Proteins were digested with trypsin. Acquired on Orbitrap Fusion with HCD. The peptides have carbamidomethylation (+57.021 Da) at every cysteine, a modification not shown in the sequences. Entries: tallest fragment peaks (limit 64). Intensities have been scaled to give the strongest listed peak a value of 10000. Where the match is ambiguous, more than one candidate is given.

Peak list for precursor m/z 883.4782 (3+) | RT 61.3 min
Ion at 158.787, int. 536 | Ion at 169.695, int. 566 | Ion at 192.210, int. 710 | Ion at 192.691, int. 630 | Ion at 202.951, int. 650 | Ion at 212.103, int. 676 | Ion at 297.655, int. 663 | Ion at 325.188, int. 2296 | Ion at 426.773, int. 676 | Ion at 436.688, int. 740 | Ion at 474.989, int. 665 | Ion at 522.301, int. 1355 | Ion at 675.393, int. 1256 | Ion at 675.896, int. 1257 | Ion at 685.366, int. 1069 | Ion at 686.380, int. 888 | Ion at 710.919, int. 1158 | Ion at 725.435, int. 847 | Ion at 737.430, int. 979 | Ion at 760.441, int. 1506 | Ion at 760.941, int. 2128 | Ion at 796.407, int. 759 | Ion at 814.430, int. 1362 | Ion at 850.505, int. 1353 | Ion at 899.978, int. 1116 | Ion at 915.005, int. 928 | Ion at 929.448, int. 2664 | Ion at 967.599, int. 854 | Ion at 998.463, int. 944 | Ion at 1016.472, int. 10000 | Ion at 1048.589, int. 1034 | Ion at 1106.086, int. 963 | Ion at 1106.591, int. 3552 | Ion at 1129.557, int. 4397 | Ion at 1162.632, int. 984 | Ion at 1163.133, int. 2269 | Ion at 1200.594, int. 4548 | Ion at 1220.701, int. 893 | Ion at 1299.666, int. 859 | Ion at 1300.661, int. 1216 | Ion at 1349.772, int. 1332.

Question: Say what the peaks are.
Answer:
* 212.103 = b2
* 325.188 = b3
* 522.301 = y4
* 675.393 = b12++
* 675.896 = b12++ M+1
* 685.366 = y5
* 737.430 = b7
* 760.441 = b14++
* 760.941 = b14++ M+1
* 796.407 = y6-H2O
* 850.505 = b8
* 899.978 = y15++
* 929.448 = y7
* 998.463 = y8-H2O
* 1016.472 = y8
* 1106.086 = y19++
* 1129.557 = y9
* 1162.632 = y20++
* 1163.133 = y20++ M+1
* 1200.594 = y10
* 1299.666 = y11
* 1300.661 = y11 M+1
* 1349.772 = b12

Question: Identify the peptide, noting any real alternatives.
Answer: NPLLDIALKLEEVALSDEYFISR
Certainty: 99%
Runners-up: none close